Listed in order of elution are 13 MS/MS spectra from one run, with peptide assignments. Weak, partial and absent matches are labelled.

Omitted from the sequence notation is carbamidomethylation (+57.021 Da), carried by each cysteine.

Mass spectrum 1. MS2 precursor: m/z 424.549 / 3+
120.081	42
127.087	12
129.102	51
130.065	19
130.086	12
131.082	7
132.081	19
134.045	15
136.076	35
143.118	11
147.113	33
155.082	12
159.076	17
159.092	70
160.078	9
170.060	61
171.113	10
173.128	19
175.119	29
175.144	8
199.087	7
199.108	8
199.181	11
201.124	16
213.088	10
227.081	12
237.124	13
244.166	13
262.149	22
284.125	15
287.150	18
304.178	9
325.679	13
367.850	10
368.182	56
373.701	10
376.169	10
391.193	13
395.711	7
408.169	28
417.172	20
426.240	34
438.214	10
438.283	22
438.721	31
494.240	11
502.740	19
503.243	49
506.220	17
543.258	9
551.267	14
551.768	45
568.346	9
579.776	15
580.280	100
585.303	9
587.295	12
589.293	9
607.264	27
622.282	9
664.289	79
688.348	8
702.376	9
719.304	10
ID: LGPEEATENRR
Confidence: 90%
Chemical formula: C51H86N18O20
Bonds covered: 6 of 10
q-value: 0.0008
Order not fixed by the main ion series: A6-R10
Annotation:
120.081	42	?
127.087	12	?
129.102	51	?
130.065	19	?
130.086	12	?
131.082	7	?
132.081	19	?
134.045	15	?
136.076	35	?
143.118	11	a2
147.113	33	?
155.082	12	?
159.076	17	?
159.092	70	?
160.078	9	?
170.060	61	?
171.113	10	b2
173.128	19	?
175.119	29	y1
175.144	8	?
199.087	7	?
199.108	8	?
199.181	11	?
201.124	16	?
213.088	10	?
227.081	12	?
237.124	13	?
244.166	13	?
262.149	22	?
284.125	15	?
287.150	18	?
304.178	9	?
325.679	13	?
367.850	10	y9 3+
368.182	56	?
373.701	10	y6 2+
376.169	10	?
391.193	13	?
395.711	7	?
408.169	28	?
417.172	20	?
426.240	34	?
438.214	10	y7 2+
438.283	22	?
438.721	31	?
494.240	11	?
502.740	19	y8 2+
503.243	49	?
506.220	17	?
543.258	9	?
551.267	14	y9 2+
551.768	45	?
568.346	9	?
579.776	15	y10 2+
580.280	100	?
585.303	9	?
587.295	12	?
589.293	9	?
607.264	27	?
622.282	9	?
664.289	79	?
688.348	8	?
702.376	9	?
719.304	10	?

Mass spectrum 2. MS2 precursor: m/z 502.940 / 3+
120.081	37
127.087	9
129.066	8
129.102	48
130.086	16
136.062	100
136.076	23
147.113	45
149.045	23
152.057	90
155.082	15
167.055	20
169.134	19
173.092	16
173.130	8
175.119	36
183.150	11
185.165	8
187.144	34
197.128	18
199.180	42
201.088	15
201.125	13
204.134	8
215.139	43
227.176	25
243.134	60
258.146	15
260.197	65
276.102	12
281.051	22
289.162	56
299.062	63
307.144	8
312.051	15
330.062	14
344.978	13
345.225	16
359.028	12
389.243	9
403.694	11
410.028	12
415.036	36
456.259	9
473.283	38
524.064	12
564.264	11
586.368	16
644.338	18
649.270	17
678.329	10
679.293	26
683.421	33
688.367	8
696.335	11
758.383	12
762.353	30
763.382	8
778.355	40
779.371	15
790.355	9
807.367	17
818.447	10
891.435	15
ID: QTLHSEQPLQVAR
Confidence: 90%
Chemical formula: C64H107N21O21
Bonds covered: 6 of 12
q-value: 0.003
Order not fixed by the main ion series: Q1-E6, V11-A12
Annotation:
120.081	37	?
127.087	9	?
129.066	8	?
129.102	48	?
130.086	16	?
136.062	100	?
136.076	23	?
147.113	45	?
149.045	23	?
152.057	90	?
155.082	15	?
167.055	20	?
169.134	19	?
173.092	16	?
173.130	8	?
175.119	36	y1
183.150	11	?
185.165	8	?
187.144	34	?
197.128	18	?
199.180	42	?
201.088	15	?
201.125	13	?
204.134	8	?
215.139	43	?
227.176	25	?
243.134	60	?
258.146	15	?
260.197	65	?
276.102	12	?
281.051	22	?
289.162	56	?
299.062	63	?
307.144	8	?
312.051	15	?
330.062	14	?
344.978	13	?
345.225	16	y3
359.028	12	?
389.243	9	?
403.694	11	b7-H2O 2+
410.028	12	?
415.036	36	?
456.259	9	y4-NH3
473.283	38	y4
524.064	12	?
564.264	11	?
586.368	16	y5
644.338	18	?
649.270	17	?
678.329	10	?
679.293	26	?
683.421	33	y6
688.367	8	?
696.335	11	b6
758.383	12	?
762.353	30	?
763.382	8	?
778.355	40	?
779.371	15	?
790.355	9	?
807.367	17	b7-NH3
818.447	10	?
891.435	15	?

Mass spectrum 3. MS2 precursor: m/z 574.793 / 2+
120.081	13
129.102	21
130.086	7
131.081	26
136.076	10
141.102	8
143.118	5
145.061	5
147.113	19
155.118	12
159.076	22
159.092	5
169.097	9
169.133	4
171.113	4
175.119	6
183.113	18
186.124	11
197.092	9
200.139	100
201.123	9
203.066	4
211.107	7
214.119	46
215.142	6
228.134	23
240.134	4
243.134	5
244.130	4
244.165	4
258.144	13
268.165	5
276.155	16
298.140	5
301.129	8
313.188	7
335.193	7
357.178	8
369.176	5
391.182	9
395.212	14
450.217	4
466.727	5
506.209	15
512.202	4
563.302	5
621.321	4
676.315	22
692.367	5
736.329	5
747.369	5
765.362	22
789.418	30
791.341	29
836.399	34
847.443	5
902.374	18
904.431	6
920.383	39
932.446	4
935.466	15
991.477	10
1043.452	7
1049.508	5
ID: no peptide assigned

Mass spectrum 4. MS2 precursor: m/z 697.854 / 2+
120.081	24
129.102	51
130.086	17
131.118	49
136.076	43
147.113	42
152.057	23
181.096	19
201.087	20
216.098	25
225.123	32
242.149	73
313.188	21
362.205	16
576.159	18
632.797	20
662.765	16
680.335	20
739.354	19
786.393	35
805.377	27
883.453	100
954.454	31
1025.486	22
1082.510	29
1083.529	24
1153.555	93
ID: LQAGASQFESSAAK
Confidence: 90%
Chemical formula: C59H95N17O22
Bonds covered: 6 of 13
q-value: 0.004
Order not fixed by the main ion series: L1-Q2, S6-Q7, F8-A13
Annotation:
120.081	24	Imm-F
129.102	51	y1-H2O
130.086	17	y1-NH3
131.118	49	?
136.076	43	?
147.113	42	y1
152.057	23	?
181.096	19	?
201.087	20	?
216.098	25	int(SQ)
225.123	32	b2-NH3
242.149	73	b2
313.188	21	b3
362.205	16	?
576.159	18	?
632.797	20	y13-NH3 2+
662.765	16	?
680.335	20	?
739.354	19	y7
786.393	35	?
805.377	27	?
883.453	100	?
954.454	31	y9
1025.486	22	y10
1082.510	29	y11
1083.529	24	?
1153.555	93	y12

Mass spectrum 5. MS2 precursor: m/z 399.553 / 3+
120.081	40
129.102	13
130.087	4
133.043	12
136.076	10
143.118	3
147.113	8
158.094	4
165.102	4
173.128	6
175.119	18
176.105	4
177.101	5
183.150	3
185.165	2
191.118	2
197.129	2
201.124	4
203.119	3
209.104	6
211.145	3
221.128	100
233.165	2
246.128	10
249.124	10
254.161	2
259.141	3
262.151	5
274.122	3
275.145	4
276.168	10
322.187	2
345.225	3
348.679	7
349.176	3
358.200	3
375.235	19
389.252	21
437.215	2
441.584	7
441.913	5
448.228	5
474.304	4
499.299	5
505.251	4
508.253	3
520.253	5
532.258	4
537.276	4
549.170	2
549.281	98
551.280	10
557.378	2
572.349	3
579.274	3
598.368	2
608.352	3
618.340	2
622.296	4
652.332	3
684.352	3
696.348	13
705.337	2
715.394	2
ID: AHLDANTVLSR
Confidence: 90%
Chemical formula: C50H85N17O17
Bonds covered: 9 of 10
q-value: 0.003
Order not fixed by the main ion series: A1-H2
Annotation:
120.081	40	?
129.102	13	?
130.087	4	?
133.043	12	?
136.076	10	?
143.118	3	?
147.113	8	?
158.094	4	y1-NH3
165.102	4	?
173.128	6	?
175.119	18	y1
176.105	4	?
177.101	5	?
183.150	3	?
185.165	2	?
191.118	2	?
197.129	2	?
201.124	4	?
203.119	3	?
209.104	6	b2
211.145	3	?
221.128	100	?
233.165	2	?
246.128	10	?
249.124	10	?
254.161	2	?
259.141	3	?
262.151	5	y2
274.122	3	?
275.145	4	?
276.168	10	?
322.187	2	b3
345.225	3	?
348.679	7	?
349.176	3	?
358.200	3	?
375.235	19	y3
389.252	21	?
437.215	2	b4
441.584	7	?
441.913	5	?
448.228	5	?
474.304	4	y4
499.299	5	?
505.251	4	?
508.253	3	b5
520.253	5	?
532.258	4	?
537.276	4	?
549.170	2	?
549.281	98	?
551.280	10	?
557.378	2	?
572.349	3	?
579.274	3	?
598.368	2	?
608.352	3	?
618.340	2	?
622.296	4	b6
652.332	3	?
684.352	3	?
696.348	13	?
705.337	2	b7-H2O
715.394	2	?

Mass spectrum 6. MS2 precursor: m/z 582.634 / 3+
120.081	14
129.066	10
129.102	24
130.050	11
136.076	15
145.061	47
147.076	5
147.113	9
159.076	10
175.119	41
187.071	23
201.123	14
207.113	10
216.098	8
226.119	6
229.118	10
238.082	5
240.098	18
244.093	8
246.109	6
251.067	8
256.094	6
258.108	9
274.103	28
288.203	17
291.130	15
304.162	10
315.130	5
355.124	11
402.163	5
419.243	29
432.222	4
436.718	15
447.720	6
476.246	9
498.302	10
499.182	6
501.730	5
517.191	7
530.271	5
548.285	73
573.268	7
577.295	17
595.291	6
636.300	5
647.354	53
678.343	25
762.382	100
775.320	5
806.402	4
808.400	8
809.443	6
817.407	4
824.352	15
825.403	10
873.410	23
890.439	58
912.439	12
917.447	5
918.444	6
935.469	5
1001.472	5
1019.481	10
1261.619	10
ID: ILTERGYSFTTTAER with an M+1 precursor
Confidence: 90%
Chemical formula: C76H121N21O26
Bonds covered: 7 of 14
Order not fixed by the main ion series: I1-Y7, T12-A13
Annotation:
120.081	14	Imm-F
129.066	10	?
129.102	24	?
130.050	11	?
136.076	15	Imm-Y
145.061	47	?
147.076	5	?
147.113	9	?
159.076	10	?
175.119	41	y1
187.071	23	?
201.123	14	?
207.113	10	?
216.098	8	?
226.119	6	?
229.118	10	?
238.082	5	?
240.098	18	?
244.093	8	?
246.109	6	?
251.067	8	?
256.094	6	?
258.108	9	?
274.103	28	?
288.203	17	?
291.130	15	?
304.162	10	y2
315.130	5	?
355.124	11	?
402.163	5	?
419.243	29	?
432.222	4	?
436.718	15	?
447.720	6	y8-H2O 2+
476.246	9	y4
498.302	10	?
499.182	6	?
501.730	5	?
517.191	7	?
530.271	5	?
548.285	73	?
573.268	7	?
577.295	17	y5
595.291	6	?
636.300	5	y11-NH3 2+
647.354	53	?
678.343	25	y6
762.382	100	?
775.320	5	?
806.402	4	?
808.400	8	?
809.443	6	?
817.407	4	?
824.352	15	?
825.403	10	y7
873.410	23	?
890.439	58	?
912.439	12	y8
917.447	5	?
918.444	6	?
935.469	5	?
1001.472	5	?
1019.481	10	?
1261.619	10	?

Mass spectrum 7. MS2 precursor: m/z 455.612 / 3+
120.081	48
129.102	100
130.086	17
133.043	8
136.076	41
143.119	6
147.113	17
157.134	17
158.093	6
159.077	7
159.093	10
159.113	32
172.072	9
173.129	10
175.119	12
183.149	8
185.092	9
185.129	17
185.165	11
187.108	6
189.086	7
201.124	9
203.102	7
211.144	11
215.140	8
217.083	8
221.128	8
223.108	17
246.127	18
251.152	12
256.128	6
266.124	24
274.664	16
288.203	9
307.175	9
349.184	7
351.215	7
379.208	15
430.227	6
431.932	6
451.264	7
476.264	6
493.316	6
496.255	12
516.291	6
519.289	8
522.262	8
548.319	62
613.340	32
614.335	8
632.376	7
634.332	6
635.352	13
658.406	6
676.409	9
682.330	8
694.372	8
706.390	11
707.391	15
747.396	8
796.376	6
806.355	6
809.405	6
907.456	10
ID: AGHLPLVKPYLR with an M+1 precursor
Confidence: 99%
Chemical formula: C65H106N18O14
Bonds covered: 8 of 11
Order not fixed by the main ion series: A1-H3, L6-V7
Annotation:
120.081	48	?
129.102	100	?
130.086	17	?
133.043	8	?
136.076	41	Imm-Y
143.119	6	?
147.113	17	?
157.134	17	?
158.093	6	y1-NH3
159.077	7	?
159.093	10	?
159.113	32	?
172.072	9	?
173.129	10	?
175.119	12	y1
183.149	8	?
185.092	9	?
185.129	17	?
185.165	11	?
187.108	6	?
189.086	7	?
201.124	9	?
203.102	7	?
211.144	11	?
215.140	8	?
217.083	8	?
221.128	8	?
223.108	17	?
246.127	18	?
251.152	12	?
256.128	6	?
266.124	24	b3
274.664	16	y4 2+
288.203	9	y2
307.175	9	?
349.184	7	?
351.215	7	a4
379.208	15	b4
430.227	6	?
431.932	6	?
451.264	7	y3
476.264	6	b5
493.316	6	y8 2+
496.255	12	?
516.291	6	?
519.289	8	?
522.262	8	?
548.319	62	y4
613.340	32	?
614.335	8	?
632.376	7	?
634.332	6	?
635.352	13	?
658.406	6	?
676.409	9	y5
682.330	8	?
694.372	8	?
706.390	11	?
707.391	15	?
747.396	8	?
796.376	6	?
806.355	6	?
809.405	6	?
907.456	10	?

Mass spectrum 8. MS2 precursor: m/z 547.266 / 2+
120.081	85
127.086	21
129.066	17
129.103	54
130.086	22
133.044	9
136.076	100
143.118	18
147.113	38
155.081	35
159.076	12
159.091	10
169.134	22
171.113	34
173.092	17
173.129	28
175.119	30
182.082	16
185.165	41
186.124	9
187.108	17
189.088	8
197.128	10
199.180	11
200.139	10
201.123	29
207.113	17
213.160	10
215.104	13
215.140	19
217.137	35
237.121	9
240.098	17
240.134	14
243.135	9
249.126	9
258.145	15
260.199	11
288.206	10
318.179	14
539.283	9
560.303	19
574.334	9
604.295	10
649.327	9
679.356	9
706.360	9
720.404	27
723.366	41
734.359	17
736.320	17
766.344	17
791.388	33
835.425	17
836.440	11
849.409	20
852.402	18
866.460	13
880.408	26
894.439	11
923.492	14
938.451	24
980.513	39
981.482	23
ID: GPFGCLTNAR with an M+1 precursor
Confidence: 80%
Next best: something else, 20%
Annotation:
120.081	85	Imm-F
127.086	21	a2
129.066	17	?
129.103	54	?
130.086	22	?
133.044	9	Imm-C(cam)
136.076	100	?
143.118	18	?
147.113	38	?
155.081	35	b2
159.076	12	?
159.091	10	?
169.134	22	?
171.113	34	?
173.092	17	?
173.129	28	?
175.119	30	y1
182.082	16	?
185.165	41	?
186.124	9	?
187.108	17	?
189.088	8	?
197.128	10	?
199.180	11	?
200.139	10	?
201.123	29	?
207.113	17	?
213.160	10	?
215.104	13	?
215.140	19	?
217.137	35	?
237.121	9	?
240.098	17	?
240.134	14	?
243.135	9	?
249.126	9	?
258.145	15	?
260.199	11	?
288.206	10	?
318.179	14	?
539.283	9	?
560.303	19	?
574.334	9	y5
604.295	10	?
649.327	9	?
679.356	9	?
706.360	9	?
720.404	27	?
723.366	41	?
734.359	17	y6
736.320	17	?
766.344	17	?
791.388	33	y7
835.425	17	?
836.440	11	?
849.409	20	?
852.402	18	?
866.460	13	?
880.408	26	?
894.439	11	?
923.492	14	?
938.451	24	y8
980.513	39	?
981.482	23	?

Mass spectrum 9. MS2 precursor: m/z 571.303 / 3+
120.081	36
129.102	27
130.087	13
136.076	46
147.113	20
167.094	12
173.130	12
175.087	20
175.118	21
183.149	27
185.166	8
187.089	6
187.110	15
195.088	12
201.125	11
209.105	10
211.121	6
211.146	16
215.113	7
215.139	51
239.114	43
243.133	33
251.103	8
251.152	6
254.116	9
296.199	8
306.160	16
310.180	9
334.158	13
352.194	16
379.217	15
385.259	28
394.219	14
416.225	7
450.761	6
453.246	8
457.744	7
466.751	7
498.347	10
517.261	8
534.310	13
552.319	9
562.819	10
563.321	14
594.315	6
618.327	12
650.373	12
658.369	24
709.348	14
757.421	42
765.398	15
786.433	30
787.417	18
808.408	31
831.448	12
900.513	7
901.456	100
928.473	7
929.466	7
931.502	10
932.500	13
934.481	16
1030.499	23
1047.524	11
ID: THLTVIDTN(+0.98)GHVLYK
Confidence: 90%
Chemical formula: C77H122N20O24
Bonds covered: 9 of 14
Order not fixed by the main ion series: T1-H2, N9-L13
Annotation:
120.081	36	?
129.102	27	y1-H2O
130.087	13	y1-NH3
136.076	46	Imm-Y
147.113	20	y1
167.094	12	?
173.130	12	?
175.087	20	?
175.118	21	?
183.149	27	?
185.166	8	?
187.089	6	?
187.110	15	?
195.088	12	?
201.125	11	?
209.105	10	?
211.121	6	a2
211.146	16	?
215.113	7	?
215.139	51	?
239.114	43	b2
243.133	33	?
251.103	8	?
251.152	6	?
254.116	9	?
296.199	8	?
306.160	16	?
310.180	9	y2
334.158	13	?
352.194	16	b3
379.217	15	?
385.259	28	?
394.219	14	?
416.225	7	y7 2+
450.761	6	?
453.246	8	b4
457.744	7	y8-H2O 2+
466.751	7	y8 2+
498.347	10	?
517.261	8	?
534.310	13	b5-H2O
552.319	9	b5
562.819	10	?
563.321	14	?
594.315	6	?
618.327	12	?
650.373	12	?
658.369	24	?
709.348	14	?
757.421	42	?
765.398	15	?
786.433	30	?
787.417	18	?
808.408	31	?
831.448	12	y7
900.513	7	?
901.456	100	?
928.473	7	?
929.466	7	?
931.502	10	?
932.500	13	y8
934.481	16	?
1030.499	23	y9-NH3
1047.524	11	y9

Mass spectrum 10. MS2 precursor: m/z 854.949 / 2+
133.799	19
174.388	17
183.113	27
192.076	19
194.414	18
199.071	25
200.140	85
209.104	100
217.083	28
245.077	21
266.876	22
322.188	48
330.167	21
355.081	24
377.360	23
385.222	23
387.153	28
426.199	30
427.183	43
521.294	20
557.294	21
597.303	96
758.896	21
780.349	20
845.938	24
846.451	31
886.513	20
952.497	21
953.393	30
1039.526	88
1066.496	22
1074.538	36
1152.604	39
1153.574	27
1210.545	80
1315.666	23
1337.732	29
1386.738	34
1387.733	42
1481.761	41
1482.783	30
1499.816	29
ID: AHIAQLCEQAGLLQR with an M+1 precursor
Confidence: 70%
Next best: something else, 30%
Annotation:
133.799	19	?
174.388	17	?
183.113	27	?
192.076	19	?
194.414	18	?
199.071	25	?
200.140	85	?
209.104	100	b2
217.083	28	?
245.077	21	?
266.876	22	?
322.188	48	b3
330.167	21	?
355.081	24	?
377.360	23	?
385.222	23	?
387.153	28	?
426.199	30	?
427.183	43	?
521.294	20	?
557.294	21	?
597.303	96	?
758.896	21	b14-NH3 2+
780.349	20	?
845.938	24	p-NH3 2+
846.451	31	?
886.513	20	?
952.497	21	?
953.393	30	?
1039.526	88	?
1066.496	22	?
1074.538	36	y9
1152.604	39	?
1153.574	27	?
1210.545	80	?
1315.666	23	y11
1337.732	29	?
1386.738	34	y12
1387.733	42	b13-H2O
1481.761	41	y13-H2O
1482.783	30	y13-NH3
1499.816	29	y13

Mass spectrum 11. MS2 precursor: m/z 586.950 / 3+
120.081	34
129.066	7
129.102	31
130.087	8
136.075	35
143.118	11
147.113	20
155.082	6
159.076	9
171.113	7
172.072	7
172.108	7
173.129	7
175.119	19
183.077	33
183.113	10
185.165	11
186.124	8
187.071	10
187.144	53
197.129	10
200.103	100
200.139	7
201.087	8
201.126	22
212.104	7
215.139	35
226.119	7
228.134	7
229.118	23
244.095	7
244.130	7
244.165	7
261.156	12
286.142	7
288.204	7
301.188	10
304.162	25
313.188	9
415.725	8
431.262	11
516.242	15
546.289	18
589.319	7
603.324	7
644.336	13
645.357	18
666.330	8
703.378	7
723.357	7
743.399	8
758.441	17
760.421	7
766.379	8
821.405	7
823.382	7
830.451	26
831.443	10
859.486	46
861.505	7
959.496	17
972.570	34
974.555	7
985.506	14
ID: LDAEDMVNQVKPDER
Confidence: 90%
Chemical formula: C72H119N21O28S
Bonds covered: 8 of 14
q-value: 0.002
Order not fixed by the main ion series: A3-V7, N8-Q9, P12-D13
Annotation:
120.081	34	?
129.066	7	?
129.102	31	?
130.087	8	?
136.075	35	?
143.118	11	?
147.113	20	?
155.082	6	?
159.076	9	?
171.113	7	?
172.072	7	?
172.108	7	?
173.129	7	?
175.119	19	y1
183.077	33	?
183.113	10	?
185.165	11	?
186.124	8	?
187.071	10	?
187.144	53	?
197.129	10	?
200.103	100	?
200.139	7	?
201.087	8	?
201.126	22	a2
212.104	7	?
215.139	35	?
226.119	7	?
228.134	7	?
229.118	23	b2
244.095	7	?
244.130	7	?
244.165	7	?
261.156	12	?
286.142	7	?
288.204	7	?
301.188	10	?
304.162	25	y2
313.188	9	?
415.725	8	?
431.262	11	?
516.242	15	y4
546.289	18	?
589.319	7	?
603.324	7	?
644.336	13	y5
645.357	18	?
666.330	8	?
703.378	7	?
723.357	7	?
743.399	8	y6
758.441	17	?
760.421	7	?
766.379	8	?
821.405	7	?
823.382	7	y14 2+
830.451	26	?
831.443	10	?
859.486	46	?
861.505	7	?
959.496	17	?
972.570	34	?
974.555	7	?
985.506	14	y8

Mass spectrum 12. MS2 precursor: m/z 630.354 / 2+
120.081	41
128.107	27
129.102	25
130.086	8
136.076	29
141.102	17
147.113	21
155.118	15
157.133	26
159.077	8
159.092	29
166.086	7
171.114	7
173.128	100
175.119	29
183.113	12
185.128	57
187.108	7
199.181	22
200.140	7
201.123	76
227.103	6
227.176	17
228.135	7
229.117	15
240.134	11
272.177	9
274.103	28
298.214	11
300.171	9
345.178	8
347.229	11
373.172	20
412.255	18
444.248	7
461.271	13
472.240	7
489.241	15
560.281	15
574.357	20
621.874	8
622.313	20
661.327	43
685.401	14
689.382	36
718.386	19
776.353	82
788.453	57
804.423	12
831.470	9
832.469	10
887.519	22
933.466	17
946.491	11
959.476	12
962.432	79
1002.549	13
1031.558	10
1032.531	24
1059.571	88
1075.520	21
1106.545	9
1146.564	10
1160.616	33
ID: no confident match

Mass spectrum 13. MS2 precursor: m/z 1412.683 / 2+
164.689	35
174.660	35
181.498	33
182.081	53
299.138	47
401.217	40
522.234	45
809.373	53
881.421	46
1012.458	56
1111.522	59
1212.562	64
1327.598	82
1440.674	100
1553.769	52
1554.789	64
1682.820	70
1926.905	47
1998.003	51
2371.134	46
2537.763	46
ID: QVEVDGAQAMLEILDTAGTEQFTAMR
Confidence: 90%
Chemical formula: C119H194N32O43S2
Bonds covered: 8 of 25
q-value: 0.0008
Order not fixed by the main ion series: Q1-Q8, M10-L11, A17-R26
Annotation:
164.689	35	?
174.660	35	?
181.498	33	?
182.081	53	?
299.138	47	?
401.217	40	?
522.234	45	?
809.373	53	b8-H2O
881.421	46	?
1012.458	56	b10-NH3
1111.522	59	y10
1212.562	64	y11
1327.598	82	y12
1440.674	100	y13
1553.769	52	y14
1554.789	64	?
1682.820	70	y15
1926.905	47	y17
1998.003	51	y18
2371.134	46	?
2537.763	46	?

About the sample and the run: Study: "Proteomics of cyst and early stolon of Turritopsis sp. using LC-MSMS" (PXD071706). The sample: organism: Turritopsis sp; material: cyst; treatment: mechanical injury. The digesting enzyme was trypsin. Instrument: LTQ Orbitrap, HCD.